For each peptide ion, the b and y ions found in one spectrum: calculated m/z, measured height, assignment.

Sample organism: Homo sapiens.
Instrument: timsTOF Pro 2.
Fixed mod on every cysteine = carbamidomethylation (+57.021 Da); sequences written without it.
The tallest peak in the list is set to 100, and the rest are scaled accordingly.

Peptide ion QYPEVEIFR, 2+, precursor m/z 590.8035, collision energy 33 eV
292.129 70 b_2+
389.182 85 b_3+
435.271 40 y_3+
564.314 48 y_4+
617.293 32 b_5+
663.382 36 y_5+
746.336 62 b_6+
792.425 45 y_6+
859.420 42 b_7+
889.478 100 y_7+
1052.541 53 y_8+

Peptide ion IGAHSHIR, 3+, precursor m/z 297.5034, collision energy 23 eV
288.203 45 y_2+
325.180 20 y_5++
512.294 100 y_4+
603.300 36 b_6+
649.353 51 y_5+

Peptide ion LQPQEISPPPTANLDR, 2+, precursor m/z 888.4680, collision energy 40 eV
242.150 16 b_2+
403.230 57 y_3+
467.261 33 b_4+
517.273 57 y_4+
588.310 97 y_5+
596.304 100 b_5+
689.358 4 y_6+
709.388 36 b_6+
786.410 38 y_7+
796.420 49 b_7+
883.463 47 y_8+
893.473 44 b_8+
980.516 48 y_9+
1067.548 46 y_10+
1180.632 38 y_11+
1309.675 77 y_12+
1437.733 45 y_13+

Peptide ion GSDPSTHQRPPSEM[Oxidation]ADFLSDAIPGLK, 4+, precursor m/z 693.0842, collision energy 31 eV
400.729 73 y_8++
414.271 49 y_4+
527.355 81 y_5+
530.805 34 y_10++
598.392 33 y_6+
688.813 58 b_13++
713.419 50 y_7+
762.331 44 b_14++
797.849 49 b_15++
800.451 100 y_8+
855.363 38 b_16++
913.535 26 y_9+
928.897 55 b_17++
966.439 56 b_9+
985.439 40 b_18++
1028.955 50 b_19++

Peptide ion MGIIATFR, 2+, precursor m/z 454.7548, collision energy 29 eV
302.153 29 b_3+
322.187 28 y_2+
423.235 29 y_3+
494.272 100 y_4+
607.356 35 y_5+
720.440 44 y_6+
777.462 34 y_7+

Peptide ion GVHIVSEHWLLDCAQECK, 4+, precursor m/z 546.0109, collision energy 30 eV
294.156 85 b_3+
307.143 38 y_2+
407.240 50 b_4+
436.186 50 y_3+
506.309 38 b_5+
523.264 30 b_9++
564.245 66 y_4+
579.806 38 b_10++
635.282 100 y_5+
636.348 37 b_11++
693.862 39 b_12++
722.383 26 b_7+
773.877 37 b_13++
795.312 24 y_6+
859.442 43 b_8+